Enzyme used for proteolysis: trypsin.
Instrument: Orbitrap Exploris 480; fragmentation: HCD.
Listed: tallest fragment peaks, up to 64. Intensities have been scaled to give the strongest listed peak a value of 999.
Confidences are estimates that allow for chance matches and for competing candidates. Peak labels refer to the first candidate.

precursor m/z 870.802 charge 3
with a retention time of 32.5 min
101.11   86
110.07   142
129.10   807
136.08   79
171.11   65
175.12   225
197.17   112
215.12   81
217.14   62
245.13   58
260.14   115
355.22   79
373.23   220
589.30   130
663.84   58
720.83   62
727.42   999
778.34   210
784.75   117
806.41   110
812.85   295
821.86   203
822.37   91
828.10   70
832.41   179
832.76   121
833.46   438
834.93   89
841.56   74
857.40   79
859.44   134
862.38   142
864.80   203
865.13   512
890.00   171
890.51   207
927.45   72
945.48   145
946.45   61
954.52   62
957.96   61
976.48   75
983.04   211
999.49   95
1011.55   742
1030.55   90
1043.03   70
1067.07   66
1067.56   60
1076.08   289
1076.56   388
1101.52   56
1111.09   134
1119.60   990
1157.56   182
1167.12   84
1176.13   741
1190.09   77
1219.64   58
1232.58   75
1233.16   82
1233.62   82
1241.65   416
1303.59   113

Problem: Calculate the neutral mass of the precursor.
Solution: A neutral mass of 2609.384 Da follows from (m/z − 1.00728) × 3.

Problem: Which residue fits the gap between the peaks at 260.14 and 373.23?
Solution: Between the peaks lies a gap of 113.09, matching leucine or isoleucine (L/I), for which the residue mass is 113.08.

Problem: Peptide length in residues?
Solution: 23 residues in total.

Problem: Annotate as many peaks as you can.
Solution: 175.12 = y1 +R, 841.56 = y7, 727.42 = y12++, 833.46 = y14++ +PD, 890.00 = y15++ +I, 954.52 = y16++ +E, 983.04 = y17++ +G, 1011.55 = y18++ +G, 1076.08 = y19++ +E, 1119.60 = y20++ +S, 1176.13 = y21++ +L, 1241.65 = y22++ +M, 828.10 = y22+++, 260.14 = b2 +KM, 373.23 = b3 +L, 589.30 = b5 +SE, 945.48 = b9, 1157.56 = b11 +PD, 999.49 = b18++, 1067.07 = y19-H2O++, 1067.56 = y19-NH3++, 1111.09 = y20-NH3++, 1167.12 = y21-H2O++, 355.22 = b3-H2O, 101.11 = a1, 864.80 = precursor-H2O+++, 865.13 = precursor-NH3+++, 217.14 = internal ML-CO, 245.13 = internal ML, 110.07 = immonium H

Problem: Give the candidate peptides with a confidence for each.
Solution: KMLSEGGEIPDHFGRDEVLVILR
Probability: 99%